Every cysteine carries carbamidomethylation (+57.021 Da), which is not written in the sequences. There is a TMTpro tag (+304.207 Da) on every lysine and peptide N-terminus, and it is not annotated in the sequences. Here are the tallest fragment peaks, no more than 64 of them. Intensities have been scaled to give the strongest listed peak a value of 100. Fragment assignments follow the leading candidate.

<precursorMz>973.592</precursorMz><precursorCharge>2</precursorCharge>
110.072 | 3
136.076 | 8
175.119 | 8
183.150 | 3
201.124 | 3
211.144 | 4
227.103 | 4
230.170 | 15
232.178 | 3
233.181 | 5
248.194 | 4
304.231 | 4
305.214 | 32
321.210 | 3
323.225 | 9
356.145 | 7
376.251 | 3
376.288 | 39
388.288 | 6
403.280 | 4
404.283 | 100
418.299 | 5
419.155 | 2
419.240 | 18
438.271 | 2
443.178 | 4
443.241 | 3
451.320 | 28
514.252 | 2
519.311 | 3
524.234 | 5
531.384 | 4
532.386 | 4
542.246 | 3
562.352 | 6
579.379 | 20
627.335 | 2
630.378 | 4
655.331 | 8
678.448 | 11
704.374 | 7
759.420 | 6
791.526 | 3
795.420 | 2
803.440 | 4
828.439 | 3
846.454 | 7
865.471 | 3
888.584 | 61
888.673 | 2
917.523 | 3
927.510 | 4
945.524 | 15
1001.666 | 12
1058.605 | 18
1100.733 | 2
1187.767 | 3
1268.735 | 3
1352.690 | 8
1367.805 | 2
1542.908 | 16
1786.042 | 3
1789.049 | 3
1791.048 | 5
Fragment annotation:
* 183.150 = internal-LP-CO
* 211.144 = internal-LP
* 227.103 = internal-PE
* 305.214 = whole tag
* 356.145 = internal-PEE
* 376.288 = a1+
* 404.283 = b1+
* 438.271 = internal-PLVQ
* 443.178 = internal-PEES
* 451.320 = y1+
* 542.246 = internal-PEESV
* 562.352 = y2-NH3+
* 579.379 = y2+
* 630.378 = b3+
* 655.331 = internal-PEESVL
* 678.448 = y3+
* 759.420 = b4+
* 791.526 = y4+
* 828.439 = b5-H2O+
* 846.454 = b5+
* 888.584 = y5+
* 917.523 = a6+
* 927.510 = b6-H2O+
* 945.524 = b6+
* 1001.666 = y6+
* 1058.605 = b7+
* 1100.733 = y7+
* 1187.767 = y8+
* 1268.735 = b9+
* 1367.805 = b10+
* 1542.908 = y11+
Candidate sequences:
- VPEESVLPLVQK	0.99
Cleavages seen: 10 of 11
Protein match: Apoptotic chromatin condensation inducer in the nucleus (ACIN1, Q9UKV3)
Taxon: Homo sapiens
Measured neutral mass: 1945.169 Da
Order not fixed by the main ion series: P2-E3

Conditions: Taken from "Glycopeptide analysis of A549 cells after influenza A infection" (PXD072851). Conditions of this sample: organism: Homo sapiens; influenza A virus; strain: A549; material: cells; fraction: F14. The proteins underwent trypsin digestion. Fragmentation: HCD.